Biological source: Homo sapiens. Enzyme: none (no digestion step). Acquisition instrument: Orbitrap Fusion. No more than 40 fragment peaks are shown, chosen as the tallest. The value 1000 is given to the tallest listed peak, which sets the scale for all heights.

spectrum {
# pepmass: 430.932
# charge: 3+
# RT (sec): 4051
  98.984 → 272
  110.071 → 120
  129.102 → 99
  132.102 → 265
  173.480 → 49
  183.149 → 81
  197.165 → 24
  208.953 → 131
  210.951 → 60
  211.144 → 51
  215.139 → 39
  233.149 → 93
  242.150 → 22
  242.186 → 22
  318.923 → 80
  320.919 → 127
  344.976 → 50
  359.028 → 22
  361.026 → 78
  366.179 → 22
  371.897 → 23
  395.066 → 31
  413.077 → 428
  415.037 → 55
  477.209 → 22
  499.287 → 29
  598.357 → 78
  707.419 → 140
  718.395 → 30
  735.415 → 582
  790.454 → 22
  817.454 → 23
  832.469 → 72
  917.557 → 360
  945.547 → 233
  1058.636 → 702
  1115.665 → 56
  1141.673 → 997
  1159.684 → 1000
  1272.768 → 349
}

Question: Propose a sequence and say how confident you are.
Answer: KLQEVHPLLTL - firm, 99%

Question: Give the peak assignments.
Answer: 110.071 -> H immonium | 132.102 -> y1 | 183.149 -> int PL-CO | 211.144 -> int PL | 215.139 -> y2-H2O | 233.149 -> y2 | 242.150 -> int LQ | 242.186 -> b2 | 366.179 -> int EVH | 499.287 -> b4 | 598.357 -> b5 | 707.419 -> a6 | 718.395 -> b6-NH3 | 735.415 -> b6 | 832.469 -> b7 | 917.557 -> a8 | 945.547 -> b8 | 1058.636 -> b9 | 1141.673 -> b10-H2O | 1159.684 -> b10

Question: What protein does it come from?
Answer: MAU2 chromatid cohesion factor homolog (MAU2, Q9Y6X3), residues 200 to 210.